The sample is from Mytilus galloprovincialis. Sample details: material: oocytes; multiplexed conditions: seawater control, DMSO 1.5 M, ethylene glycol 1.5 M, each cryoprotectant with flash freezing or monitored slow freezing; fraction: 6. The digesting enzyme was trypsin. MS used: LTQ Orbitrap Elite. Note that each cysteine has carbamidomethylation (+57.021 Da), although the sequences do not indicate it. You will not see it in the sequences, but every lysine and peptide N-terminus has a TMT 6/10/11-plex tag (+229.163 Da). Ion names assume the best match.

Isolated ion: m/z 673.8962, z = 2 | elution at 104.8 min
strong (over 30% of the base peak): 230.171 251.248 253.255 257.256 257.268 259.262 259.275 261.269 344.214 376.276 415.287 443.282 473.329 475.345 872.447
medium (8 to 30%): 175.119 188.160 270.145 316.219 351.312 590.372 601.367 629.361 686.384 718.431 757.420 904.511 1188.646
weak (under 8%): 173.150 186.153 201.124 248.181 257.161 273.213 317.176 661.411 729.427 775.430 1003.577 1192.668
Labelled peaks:
| m/z | ion |
|---|---|
| 230.171 | cleaved tag |
| 316.219 | a1 |
| 344.214 | b1 |
| 376.276 | y1 |
| 415.287 | a2 |
| 443.282 | b2 |
| 475.345 | y2 |
| 590.372 | y3 |
| 601.367 | a3 |
| 629.361 | b3 |
| 661.411 | y4 |
| 686.384 | b4 |
| 718.431 | y5 |
| 729.427 | a5 |
| 757.420 | b5 |
| 872.447 | b6 |
| 904.511 | y6 |
| 1003.577 | y7 |
Putative peptide: NVWGAN(deam)VK
Confidence: 99%
Alternative assignments: none found
PTMs: deamidation on N6 | Mass error: +1.4 ppm | Matched intensity: 43% | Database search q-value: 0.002 | Observed mass: 1345.778 Da | Order taken from the database: none